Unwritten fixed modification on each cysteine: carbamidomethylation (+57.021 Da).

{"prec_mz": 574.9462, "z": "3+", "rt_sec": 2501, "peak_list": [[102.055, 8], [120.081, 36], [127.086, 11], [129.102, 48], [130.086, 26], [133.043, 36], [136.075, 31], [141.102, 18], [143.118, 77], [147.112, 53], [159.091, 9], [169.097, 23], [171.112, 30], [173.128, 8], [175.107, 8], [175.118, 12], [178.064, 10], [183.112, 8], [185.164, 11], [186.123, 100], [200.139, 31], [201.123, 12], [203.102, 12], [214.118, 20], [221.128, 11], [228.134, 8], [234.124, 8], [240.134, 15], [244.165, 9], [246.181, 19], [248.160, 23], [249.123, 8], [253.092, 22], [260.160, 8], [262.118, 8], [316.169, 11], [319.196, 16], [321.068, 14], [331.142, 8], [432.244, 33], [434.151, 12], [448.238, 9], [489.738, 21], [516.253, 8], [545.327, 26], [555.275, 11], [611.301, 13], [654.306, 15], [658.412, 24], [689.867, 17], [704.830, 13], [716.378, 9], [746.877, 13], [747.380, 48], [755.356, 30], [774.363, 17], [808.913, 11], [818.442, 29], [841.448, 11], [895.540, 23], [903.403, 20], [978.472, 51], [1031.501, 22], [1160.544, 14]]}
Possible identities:
1. NVTTFEKEYYEATK (prob. 99%)
Calculated mass: 1721.8148 Da
Precursor mass error: +1.1 ppm
Bonds covered: 12 of 13
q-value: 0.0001
Source protein: Guanine nucleotide-binding protein subunit alpha (LOC116288167, A0A6P8H5S7)
Position in protein: 115-128
Explained peaks:
immonium E 102.055
immonium F 120.081
y1-H2O 129.102
y1-NH3 130.086
immonium Y 136.075
y1 147.112
a2 186.123
b2 214.118
y2 248.160
y3 319.196
y4 448.238
y8++ 516.253
y5 611.301
y10++ 654.306
y11++ 704.830
y12++ 755.356
y6 774.363
y7 903.403
y8 1031.501
y9 1160.544
Likely also present: AVCCLIGEVK, 2+, precursor 574.79. Ions: b2 171.112, y2 246.181, b3 331.142, y4 432.244, y5 545.327, y6 658.412, y7 818.442, y8 978.472

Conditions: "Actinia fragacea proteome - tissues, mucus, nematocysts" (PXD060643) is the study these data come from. The sample originates from Actinia fragacea. The sample: material: nematocysts; extract: SDT buffer protein extract, trypsin digest. Peptides were generated by digestion with trypsin. Measurements were performed with Q Exactive HF as the instrument.